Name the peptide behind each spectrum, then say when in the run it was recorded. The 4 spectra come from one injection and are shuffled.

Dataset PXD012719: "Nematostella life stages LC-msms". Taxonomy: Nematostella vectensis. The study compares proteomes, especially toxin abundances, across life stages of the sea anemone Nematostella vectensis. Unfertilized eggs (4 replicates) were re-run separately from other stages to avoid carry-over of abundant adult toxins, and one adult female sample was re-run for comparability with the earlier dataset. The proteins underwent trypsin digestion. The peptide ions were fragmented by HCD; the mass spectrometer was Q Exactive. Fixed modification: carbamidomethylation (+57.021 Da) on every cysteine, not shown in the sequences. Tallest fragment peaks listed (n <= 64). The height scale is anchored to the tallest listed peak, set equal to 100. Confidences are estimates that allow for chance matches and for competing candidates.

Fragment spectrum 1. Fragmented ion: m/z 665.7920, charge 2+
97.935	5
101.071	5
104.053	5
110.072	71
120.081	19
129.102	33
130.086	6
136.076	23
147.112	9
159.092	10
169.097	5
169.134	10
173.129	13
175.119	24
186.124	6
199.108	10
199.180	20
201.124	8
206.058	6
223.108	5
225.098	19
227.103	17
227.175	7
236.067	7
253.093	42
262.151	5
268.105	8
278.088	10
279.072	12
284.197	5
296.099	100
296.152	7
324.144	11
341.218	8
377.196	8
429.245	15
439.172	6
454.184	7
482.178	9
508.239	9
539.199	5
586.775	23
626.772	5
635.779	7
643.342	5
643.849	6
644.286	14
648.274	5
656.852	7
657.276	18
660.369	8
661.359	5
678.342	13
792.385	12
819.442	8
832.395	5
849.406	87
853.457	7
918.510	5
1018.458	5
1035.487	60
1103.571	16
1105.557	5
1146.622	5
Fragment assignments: 175.119 is y(1) | 377.196 is y(3) | 508.239 is y(4) | 678.342 is y(6) | 792.385 is y(7) | 849.406 is y(8) | 1035.487 is y(9) | 586.775 is y(10)^2 | 296.099 is b(2) | 482.178 is b(3) | 539.199 is b(4) | 1018.458 is y(9)-NH3 | 278.088 is b(2)-H2O | 268.105 is a(2) | 454.184 is a(3) | 657.276 is parent-NH3^2 | 296.152 is internal HW-CO | 324.144 is internal HW | 104.053 is imm. M | 110.072 is imm. H | 159.092 is imm. W
Proposed sequence: [Carbamyl]-DHWGNGLMAMR
ID confidence: 85%
Other candidates: other (confidence 15%)
Retention time: 87.9 min

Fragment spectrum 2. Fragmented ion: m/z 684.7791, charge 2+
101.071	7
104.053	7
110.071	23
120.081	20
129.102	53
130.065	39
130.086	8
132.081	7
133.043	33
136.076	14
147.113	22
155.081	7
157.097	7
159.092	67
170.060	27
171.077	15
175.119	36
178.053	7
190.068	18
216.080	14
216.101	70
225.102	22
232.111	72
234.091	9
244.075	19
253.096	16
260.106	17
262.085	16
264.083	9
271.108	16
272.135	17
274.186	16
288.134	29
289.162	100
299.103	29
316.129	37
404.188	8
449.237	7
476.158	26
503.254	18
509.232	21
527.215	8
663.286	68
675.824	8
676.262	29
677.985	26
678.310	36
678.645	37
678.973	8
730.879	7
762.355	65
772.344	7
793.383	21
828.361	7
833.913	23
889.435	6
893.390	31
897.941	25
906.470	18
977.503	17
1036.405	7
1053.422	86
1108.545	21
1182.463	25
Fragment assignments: 175.119 is y(1) | 289.162 is y(2) | 404.188 is y(3) | 503.254 is y(4) | 663.286 is y(5) | 762.355 is y(6) | 893.390 is y(7) | 1053.422 is y(8) | 527.215 is y(8)^2 | 1182.463 is y(9) | 316.129 is b(2) | 476.158 is b(3) | 272.135 is y(2)-NH3 | 1036.405 is y(8)-NH3 | 288.134 is a(2) | 676.262 is parent-NH3^2 | 232.111 is internal VC-CO | 260.106 is internal VC | 104.053 is imm. M | 133.043 is imm. C(cam) | 159.092 is imm. W
Proposed sequence: WECMVCVDNR
ID confidence: 99%
Retention time: 73.6 min

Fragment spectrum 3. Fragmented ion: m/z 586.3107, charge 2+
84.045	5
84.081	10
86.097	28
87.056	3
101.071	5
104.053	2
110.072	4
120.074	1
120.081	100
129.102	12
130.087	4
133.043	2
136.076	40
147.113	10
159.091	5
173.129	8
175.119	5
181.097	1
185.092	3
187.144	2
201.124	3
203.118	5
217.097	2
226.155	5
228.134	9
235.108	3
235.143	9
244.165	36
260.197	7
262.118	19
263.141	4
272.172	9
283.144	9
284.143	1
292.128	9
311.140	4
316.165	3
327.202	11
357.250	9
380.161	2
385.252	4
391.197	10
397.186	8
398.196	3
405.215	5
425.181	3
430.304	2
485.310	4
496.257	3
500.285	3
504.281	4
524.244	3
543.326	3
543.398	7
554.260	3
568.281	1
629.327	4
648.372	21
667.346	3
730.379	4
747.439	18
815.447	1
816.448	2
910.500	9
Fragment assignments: 147.113 is y(1) | 244.165 is y(2) | 357.250 is y(3) | 485.310 is y(4) | 648.372 is y(5) | 747.439 is y(6) | 910.500 is y(7) | 262.118 is b(3) | 425.181 is b(4) | 524.244 is b(5) | 129.102 is y(1)-H2O | 130.087 is y(1)-NH3 | 226.155 is y(2)-H2O | 87.056 is a(2) | 397.186 is a(4) | 496.257 is a(5) | 283.144 is internal FY-CO | 292.128 is internal YQ | 311.140 is internal FY | 391.197 is internal VYQ | 405.215 is internal YQL | 504.281 is internal VYQL | 554.260 is internal YVYQ | 84.045 is imm. Q-NH3 | 84.081 is imm. K-NH3 | 86.097 is imm. L/I | 101.071 is imm. Q | 120.081 is imm. F | 136.076 is imm. Y
Proposed sequence: GGFYVYQLPK
ID confidence: 99%
Retention time: 87.7 min

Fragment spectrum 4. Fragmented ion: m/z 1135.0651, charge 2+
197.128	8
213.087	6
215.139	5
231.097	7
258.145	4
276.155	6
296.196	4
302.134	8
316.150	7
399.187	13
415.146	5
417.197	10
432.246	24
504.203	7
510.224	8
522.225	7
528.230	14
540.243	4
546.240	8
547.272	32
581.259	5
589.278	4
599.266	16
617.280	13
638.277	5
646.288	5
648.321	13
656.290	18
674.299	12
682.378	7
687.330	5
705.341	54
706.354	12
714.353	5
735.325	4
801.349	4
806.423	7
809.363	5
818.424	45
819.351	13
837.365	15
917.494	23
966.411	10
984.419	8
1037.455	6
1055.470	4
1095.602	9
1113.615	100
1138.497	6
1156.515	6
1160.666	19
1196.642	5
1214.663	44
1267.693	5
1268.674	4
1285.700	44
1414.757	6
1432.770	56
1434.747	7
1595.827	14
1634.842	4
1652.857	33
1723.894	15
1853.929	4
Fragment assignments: 276.155 is y(2) | 432.246 is y(4) | 547.272 is y(5) | 648.321 is y(6) | 705.341 is y(7) | 818.424 is y(8) | 917.494 is y(9) | 1113.615 is y(11) | 1214.663 is y(12) | 1285.700 is y(13) | 1432.770 is y(14) | 1595.827 is y(15) | 1652.857 is y(16) | 1723.894 is y(17) | 316.150 is b(3) | 417.197 is b(4) | 546.240 is b(5) | 617.280 is b(6) | 674.299 is b(7) | 837.365 is b(8) | 1055.470 is b(10) | 1156.515 is b(11) | 258.145 is y(2)-H2O | 687.330 is y(7)-H2O | 1095.602 is y(11)-H2O | 1196.642 is y(12)-H2O | 1267.693 is y(13)-H2O | 1268.674 is y(13)-NH3 | 1414.757 is y(14)-H2O | 1634.842 is y(16)-H2O | 399.187 is b(4)-H2O | 528.230 is b(5)-H2O | 599.266 is b(6)-H2O | 656.290 is b(7)-H2O | 819.351 is b(8)-H2O | 1037.455 is b(10)-H2O | 1138.497 is b(11)-H2O | 809.363 is a(8) | 197.128 is internal PV | 213.087 is internal TE-H2O | 215.139 is internal LT | 231.097 is internal TE | 296.196 is internal PVV | 302.134 is internal TEA
Proposed sequence: SDLTEAGYFATPVVLGTN[Deamidated]GVEK
ID confidence: 99%
Retention time: 116.2 min